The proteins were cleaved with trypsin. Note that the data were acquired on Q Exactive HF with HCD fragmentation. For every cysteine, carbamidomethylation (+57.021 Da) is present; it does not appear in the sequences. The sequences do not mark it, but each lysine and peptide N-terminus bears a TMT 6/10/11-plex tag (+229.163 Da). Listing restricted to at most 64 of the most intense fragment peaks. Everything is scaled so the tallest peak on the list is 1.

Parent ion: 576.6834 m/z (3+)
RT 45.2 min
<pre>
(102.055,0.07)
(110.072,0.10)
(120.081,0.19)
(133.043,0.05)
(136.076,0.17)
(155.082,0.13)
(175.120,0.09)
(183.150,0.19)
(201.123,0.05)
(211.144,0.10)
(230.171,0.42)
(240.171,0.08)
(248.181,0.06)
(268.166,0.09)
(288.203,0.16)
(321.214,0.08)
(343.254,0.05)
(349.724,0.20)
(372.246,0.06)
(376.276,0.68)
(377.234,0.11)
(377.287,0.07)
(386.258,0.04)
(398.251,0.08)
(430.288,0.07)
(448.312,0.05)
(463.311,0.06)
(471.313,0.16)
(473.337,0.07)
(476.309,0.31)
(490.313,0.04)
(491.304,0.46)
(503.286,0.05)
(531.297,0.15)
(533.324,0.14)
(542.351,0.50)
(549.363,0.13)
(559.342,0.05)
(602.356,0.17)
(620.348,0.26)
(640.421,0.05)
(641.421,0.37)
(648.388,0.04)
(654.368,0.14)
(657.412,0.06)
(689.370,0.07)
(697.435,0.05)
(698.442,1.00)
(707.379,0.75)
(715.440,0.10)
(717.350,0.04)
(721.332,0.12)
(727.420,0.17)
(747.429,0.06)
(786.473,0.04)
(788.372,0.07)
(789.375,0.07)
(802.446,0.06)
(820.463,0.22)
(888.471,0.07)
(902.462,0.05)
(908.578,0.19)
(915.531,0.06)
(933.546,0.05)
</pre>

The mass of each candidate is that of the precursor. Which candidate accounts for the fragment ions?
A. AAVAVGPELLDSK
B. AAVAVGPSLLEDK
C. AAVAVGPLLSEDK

(C)
The matched b and y ions number 8 for A, 9 for B and 12 for C.

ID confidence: 99%
Peak annotations: 698.442 is b6; 707.379 is y4; 376.276 is y1; 542.351 is b4; 491.304 is y2; 230.171 is whole tag; 641.421 is b5; 620.348 is y3; 820.463 is y5; 908.578 is b8; 183.150 is internal-PL-CO; 471.313 is b3; 155.082 is internal-GP; 211.144 is internal-PL; 268.166 is internal-GPL; 689.370 is y4-H2O; 102.055 is imm E; 802.446 is y5-H2O; 915.531 is y6-H2O; 372.246 is b2; 933.546 is y6; 201.123 is internal-LS